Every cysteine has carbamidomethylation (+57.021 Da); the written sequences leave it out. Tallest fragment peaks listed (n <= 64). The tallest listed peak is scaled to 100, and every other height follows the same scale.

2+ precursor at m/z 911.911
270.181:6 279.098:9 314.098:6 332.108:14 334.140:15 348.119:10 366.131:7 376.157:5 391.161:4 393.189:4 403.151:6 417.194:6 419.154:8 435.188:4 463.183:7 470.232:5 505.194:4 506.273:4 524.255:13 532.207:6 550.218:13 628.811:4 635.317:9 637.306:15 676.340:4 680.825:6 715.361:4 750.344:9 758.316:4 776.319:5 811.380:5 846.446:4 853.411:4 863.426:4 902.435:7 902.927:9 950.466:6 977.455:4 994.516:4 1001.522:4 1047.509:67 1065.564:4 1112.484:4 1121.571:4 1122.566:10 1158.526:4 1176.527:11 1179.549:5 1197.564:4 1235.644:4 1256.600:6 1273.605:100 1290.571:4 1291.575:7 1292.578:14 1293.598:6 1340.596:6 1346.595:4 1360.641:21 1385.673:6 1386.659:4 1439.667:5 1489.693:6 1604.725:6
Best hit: FADESPEPSLDELW[+31.9898]R (confidence 90%)
Monoisotopic mass: 1821.8057 Da
Share of listed intensity explained: 61%
Cleavages seen: 11 of 14
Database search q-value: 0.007
Protein: Pyruvate dehydrogenase E1 component subunit alpha (pdhA, Q1D8Y8)
Protein positions: 319-333
Organism: Myxococcus xanthus
Observed mass: 1821.807 Da
Order not fixed by the main ion series: F1-A2, P6-E7, W14-R15
Assigned peaks:
314.098 → int. DES-H2O
332.108 → int. DES
334.140 → b3
376.157 → y2-NH3
393.189 → y2
435.188 → a4
463.183 → b4
506.273 → y3
524.255 → y8++
532.207 → b5-H2O
550.218 → b5
635.317 → y4
637.306 → y10++
680.825 → y11++
750.344 → y5
776.319 → b7
863.426 → y6
950.466 → y7
1047.509 → y8
1158.526 → y9-H2O
1256.600 → y10-NH3
1273.605 → y10
1360.641 → y11
1489.693 → y12
1604.725 → y13

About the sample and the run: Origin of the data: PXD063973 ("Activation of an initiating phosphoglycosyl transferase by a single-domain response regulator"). The biological material was derived from Myxococcus xanthus DK 1622. Proteins were digested with trypsin. Acquired on Orbitrap Exploris 480 with HCD.